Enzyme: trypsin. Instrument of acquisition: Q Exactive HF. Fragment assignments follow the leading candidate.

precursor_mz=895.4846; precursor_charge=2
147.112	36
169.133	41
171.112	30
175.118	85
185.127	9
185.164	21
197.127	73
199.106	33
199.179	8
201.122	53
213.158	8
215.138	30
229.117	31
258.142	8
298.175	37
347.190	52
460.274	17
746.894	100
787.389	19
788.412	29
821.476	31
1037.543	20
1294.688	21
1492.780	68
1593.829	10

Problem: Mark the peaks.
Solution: 147.112 (y(1) +K) | 347.190 (y(3) +AE) | 460.274 (y(4) +I) | 821.476 (y(7) +LTF) | 1037.543 (y(9) +TD) | 1294.688 (y(12) +GSL) | 1492.780 (y(14) +PT) | 746.894 (y(14)(2+)) | 1593.829 (y(15) +T) | 197.127 (b(2) +VP) | 298.175 (b(3) +T) | 258.142 (y(2)-H2O) | 788.412 (y(15)-H2O(2+)) | 169.133 (a(2)) | 171.112 (int(PT-CO)) | 185.127 (int(IA)) | 199.106 (int(PT)) | 201.122 (int(SL)) | 215.138 (int(LT)) | 229.117 (int(DL))

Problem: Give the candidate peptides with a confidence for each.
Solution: VPTPTGSLTDLTFIAEK (very high)

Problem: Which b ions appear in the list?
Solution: b2 and b3.